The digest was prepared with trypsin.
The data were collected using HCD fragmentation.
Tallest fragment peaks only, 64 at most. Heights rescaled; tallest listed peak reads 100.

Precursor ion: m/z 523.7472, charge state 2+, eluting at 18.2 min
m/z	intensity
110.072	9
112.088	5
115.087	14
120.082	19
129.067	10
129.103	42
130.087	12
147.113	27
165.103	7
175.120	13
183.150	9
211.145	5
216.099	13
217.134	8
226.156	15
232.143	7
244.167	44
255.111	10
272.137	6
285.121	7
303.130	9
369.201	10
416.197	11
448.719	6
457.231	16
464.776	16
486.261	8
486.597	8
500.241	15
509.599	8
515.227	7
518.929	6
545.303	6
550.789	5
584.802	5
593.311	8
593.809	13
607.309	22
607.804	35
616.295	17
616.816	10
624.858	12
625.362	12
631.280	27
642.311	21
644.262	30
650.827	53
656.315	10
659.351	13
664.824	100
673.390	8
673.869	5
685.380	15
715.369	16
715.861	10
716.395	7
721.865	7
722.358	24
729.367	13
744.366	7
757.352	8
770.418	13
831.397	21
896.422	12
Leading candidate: TNSLMMHGR (very strong)
PTMs: none
Monoisotopic mass: 1045.4797 Da
Precursor error: +0.1 ppm
Share of listed intensity explained: 16%
Backbone bonds with an ion: 7 of 8
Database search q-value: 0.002
What each peak is:
y1	175.120
y2	232.143
y3	369.201
y4	500.241
y5	631.280
y6	744.366
y7	831.397
y7^2+	416.197
b2	216.099
b3	303.130
b3-H2O	285.121
imm(H)	110.072
imm(R-NH3)	112.088